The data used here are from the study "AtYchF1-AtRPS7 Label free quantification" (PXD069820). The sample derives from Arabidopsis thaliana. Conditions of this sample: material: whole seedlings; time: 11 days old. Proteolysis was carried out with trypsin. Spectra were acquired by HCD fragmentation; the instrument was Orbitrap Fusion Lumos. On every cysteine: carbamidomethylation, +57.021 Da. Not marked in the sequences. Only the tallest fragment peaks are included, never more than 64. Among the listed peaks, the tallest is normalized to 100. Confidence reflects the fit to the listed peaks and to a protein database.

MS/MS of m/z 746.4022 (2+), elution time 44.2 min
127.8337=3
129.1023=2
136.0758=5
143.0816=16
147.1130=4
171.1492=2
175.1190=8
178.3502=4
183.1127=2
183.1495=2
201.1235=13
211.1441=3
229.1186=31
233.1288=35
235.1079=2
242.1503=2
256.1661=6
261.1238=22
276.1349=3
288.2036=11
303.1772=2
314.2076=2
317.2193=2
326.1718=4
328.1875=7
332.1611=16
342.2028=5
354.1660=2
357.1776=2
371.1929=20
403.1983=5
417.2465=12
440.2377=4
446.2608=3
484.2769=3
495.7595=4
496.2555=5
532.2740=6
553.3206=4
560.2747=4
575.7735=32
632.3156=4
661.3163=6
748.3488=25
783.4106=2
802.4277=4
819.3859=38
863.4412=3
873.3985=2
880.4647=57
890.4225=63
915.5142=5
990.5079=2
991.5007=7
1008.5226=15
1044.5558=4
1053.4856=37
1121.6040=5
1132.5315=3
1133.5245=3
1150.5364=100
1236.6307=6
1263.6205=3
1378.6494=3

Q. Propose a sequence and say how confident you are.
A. [+43.0058]-VLDIQPTEIHQR (prob. 90%)

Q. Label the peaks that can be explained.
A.
143.0816  b1
175.1190  y1
256.1661  b2
303.1772  y2
342.2028  internal LDI
357.1776  internal DIQ
371.1929  b3
440.2377  y3
484.2769  b4
495.7595  y8-H2O^2
496.2555  y8-NH3^2
553.3206  y4
783.4106  y6
863.4412  y7-NH3
880.4647  y7
990.5079  y8-H2O
991.5007  y8-NH3
1008.5226  y8
1121.6040  y9
1236.6307  y10

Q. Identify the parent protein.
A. Fructose-1,6-bisphosphatase 1, chloroplastic (CFBP1, P25851), residues 387 to 398 (shared; other genes: 1).

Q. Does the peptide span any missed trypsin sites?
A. None present.